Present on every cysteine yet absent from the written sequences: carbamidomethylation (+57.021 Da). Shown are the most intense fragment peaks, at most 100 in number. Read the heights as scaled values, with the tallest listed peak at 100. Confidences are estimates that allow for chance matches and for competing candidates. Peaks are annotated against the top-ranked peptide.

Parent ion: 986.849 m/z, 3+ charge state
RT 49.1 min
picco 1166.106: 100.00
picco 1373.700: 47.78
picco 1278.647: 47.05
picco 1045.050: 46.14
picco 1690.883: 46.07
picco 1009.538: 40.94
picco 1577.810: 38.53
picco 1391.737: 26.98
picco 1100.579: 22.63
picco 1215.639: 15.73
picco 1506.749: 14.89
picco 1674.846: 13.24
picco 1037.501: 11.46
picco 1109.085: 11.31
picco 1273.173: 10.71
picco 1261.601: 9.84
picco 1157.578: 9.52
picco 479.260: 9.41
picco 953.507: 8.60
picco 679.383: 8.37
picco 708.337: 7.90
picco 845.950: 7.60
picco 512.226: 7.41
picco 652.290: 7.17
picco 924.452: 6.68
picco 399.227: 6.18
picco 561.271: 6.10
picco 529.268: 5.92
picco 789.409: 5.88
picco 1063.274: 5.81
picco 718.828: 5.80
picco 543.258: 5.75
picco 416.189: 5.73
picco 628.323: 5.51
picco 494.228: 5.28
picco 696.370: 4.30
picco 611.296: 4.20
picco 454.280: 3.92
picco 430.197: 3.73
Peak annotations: int. ALDV (399.227), int. LDSN (430.197), b5-NH3 (512.226), b5 (529.268), y4-H2O (543.258), y4 (561.271), b6-NH3 (611.296), b6 (628.323), y11++ (696.370), y5 (708.337), y13++ (789.409), y14++ (845.950), b9-NH3 (924.452), y17++ (1009.538), y8 (1037.501), y18++ (1045.050), y19-NH3++ (1100.579), y19++ (1109.085), y20-NH3++ (1157.578), y20++ (1166.106), y21++ (1215.639), y10-NH3 (1261.601), y10 (1278.647), y24++ (1373.700), y11 (1391.737), y12 (1506.749), y13 (1577.810), y14 (1690.883)
Putative peptide: VLDSNVNQALDVLADILQNSKFEEQR
Confidence in the match: 99%
Modifications: none | Intensity explained: 87% | Precursor neutral mass: 2957.525 Da | Stretches of unproven order: V1-L2, D3-N5, L10-V12, L17-Q18, N19-K21, E23-R26

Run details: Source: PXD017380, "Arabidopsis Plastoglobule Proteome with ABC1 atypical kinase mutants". The sample material stems from Arabidopsis thaliana. The proteins underwent trypsin digestion. Instrument | Q Exactive.